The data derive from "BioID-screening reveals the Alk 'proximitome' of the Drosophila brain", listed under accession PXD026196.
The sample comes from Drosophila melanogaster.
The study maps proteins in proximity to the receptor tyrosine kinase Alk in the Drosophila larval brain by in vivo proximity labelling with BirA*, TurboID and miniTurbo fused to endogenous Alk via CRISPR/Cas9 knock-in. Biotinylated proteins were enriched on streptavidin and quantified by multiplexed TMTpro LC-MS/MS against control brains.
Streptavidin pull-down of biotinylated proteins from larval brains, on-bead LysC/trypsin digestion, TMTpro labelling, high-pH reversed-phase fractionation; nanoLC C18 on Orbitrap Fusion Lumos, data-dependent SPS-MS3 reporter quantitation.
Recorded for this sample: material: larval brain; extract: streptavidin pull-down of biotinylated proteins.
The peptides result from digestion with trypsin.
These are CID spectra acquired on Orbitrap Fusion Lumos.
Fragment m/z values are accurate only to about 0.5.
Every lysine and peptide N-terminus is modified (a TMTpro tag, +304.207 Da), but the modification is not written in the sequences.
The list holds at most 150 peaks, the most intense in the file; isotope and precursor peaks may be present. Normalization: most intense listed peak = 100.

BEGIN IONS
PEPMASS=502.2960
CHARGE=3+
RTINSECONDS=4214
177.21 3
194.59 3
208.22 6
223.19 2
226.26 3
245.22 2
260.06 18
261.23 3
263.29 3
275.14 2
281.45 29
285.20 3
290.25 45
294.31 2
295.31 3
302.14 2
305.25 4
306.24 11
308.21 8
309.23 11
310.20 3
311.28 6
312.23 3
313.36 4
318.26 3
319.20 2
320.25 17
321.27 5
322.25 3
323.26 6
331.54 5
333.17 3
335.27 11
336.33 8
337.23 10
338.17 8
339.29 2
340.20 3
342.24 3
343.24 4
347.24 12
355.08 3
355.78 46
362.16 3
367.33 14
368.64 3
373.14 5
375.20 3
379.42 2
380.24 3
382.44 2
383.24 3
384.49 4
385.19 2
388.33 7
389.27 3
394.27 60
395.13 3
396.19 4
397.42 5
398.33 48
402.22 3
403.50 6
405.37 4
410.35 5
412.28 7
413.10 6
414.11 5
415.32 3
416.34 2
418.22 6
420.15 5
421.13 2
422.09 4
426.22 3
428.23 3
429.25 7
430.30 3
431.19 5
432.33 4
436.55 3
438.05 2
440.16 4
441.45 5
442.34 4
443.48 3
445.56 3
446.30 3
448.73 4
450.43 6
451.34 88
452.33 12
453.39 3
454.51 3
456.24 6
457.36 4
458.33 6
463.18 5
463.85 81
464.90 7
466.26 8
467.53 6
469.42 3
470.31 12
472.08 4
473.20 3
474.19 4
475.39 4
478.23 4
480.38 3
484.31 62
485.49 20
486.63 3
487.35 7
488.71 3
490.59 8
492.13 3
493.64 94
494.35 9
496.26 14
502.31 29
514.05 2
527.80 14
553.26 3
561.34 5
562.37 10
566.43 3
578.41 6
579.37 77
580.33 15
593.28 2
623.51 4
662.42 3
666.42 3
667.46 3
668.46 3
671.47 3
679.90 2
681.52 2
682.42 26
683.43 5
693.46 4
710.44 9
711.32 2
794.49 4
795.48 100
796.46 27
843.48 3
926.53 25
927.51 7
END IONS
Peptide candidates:
* FTEIMQK: 98%
Mods: only the fixed ones
Chemical formula: C56[13C]14H115N11[15N]4O18S
Precursor mass error: +3.0 ppm
Explained intensity: 40%
Bonds covered: 4 of 6
Protein: Serine/threonine-protein kinase PRP4 homolog (Prp4k, X2JAG8)
Residues: 86-92
Fragment matches: y2++ (290.25) | y3++ (355.78) | b4++ (398.33) | y1 (451.34) | b5++ (463.85) | y2-NH3 (562.37) | y2 (579.37) | y2 iso1 (580.33) | b3 (682.42) | b3 iso1 (683.43) | y3 (710.44) | y3 iso1 (711.32) | b4 (795.48) | b4 iso1 (796.46) | b5 (926.53) | b5 iso1 (927.51)